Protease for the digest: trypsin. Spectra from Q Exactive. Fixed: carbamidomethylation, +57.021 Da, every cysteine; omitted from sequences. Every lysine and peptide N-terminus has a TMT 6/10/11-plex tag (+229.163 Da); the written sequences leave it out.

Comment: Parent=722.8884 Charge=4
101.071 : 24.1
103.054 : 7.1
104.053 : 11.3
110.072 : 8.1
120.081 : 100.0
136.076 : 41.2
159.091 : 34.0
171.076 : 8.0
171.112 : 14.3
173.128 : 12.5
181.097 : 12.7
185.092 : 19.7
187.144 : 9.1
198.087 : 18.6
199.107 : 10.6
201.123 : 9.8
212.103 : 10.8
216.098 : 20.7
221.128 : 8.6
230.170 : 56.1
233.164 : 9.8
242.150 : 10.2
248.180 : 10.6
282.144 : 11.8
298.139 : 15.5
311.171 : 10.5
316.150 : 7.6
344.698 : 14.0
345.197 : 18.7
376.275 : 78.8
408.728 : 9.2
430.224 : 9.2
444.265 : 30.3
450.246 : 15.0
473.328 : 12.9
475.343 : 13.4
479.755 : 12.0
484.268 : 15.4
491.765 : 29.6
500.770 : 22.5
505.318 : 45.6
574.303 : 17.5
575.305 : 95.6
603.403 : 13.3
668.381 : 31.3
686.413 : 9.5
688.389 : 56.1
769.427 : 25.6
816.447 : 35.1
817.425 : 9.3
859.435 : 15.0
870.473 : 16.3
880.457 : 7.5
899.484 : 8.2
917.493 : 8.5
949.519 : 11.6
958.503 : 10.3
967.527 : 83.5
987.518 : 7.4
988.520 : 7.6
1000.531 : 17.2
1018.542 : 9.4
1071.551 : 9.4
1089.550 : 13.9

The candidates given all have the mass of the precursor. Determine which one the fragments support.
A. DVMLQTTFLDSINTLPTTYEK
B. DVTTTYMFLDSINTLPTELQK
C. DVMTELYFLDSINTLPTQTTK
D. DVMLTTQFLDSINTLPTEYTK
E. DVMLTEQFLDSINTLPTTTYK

Pick A, DVMLQTTFLDSINTLPTTYEK. Counting the matched b and y ions gives 14 for A, 4 for B, 4 for C, 10 for D and 5 for E.

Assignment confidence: 99%
Fragment assignments:
Q immonium 101.071
M immonium 104.053
F immonium 120.081
Y immonium 136.076
int. PT-CO 171.112
int. SI-CO 173.128
int. PT-H2O 181.097
int. NT-H2O 198.087
int. PT 199.107
int. SI 201.123
int. NT 216.098
tag ion 230.170
int. LQ 242.150
int. LDS-H2O 298.139
int. LDS 316.150
b1 345.197
y1 376.275
b2 444.265
y6(2+) 484.268
y2 505.318
b3 575.305
y3 668.381
b4 688.389
y4 769.427
b5 816.447
y5 870.473
b6-H2O 899.484
b6 917.493
y6-H2O 949.519
y6 967.527
b7-H2O 1000.531
b7 1018.542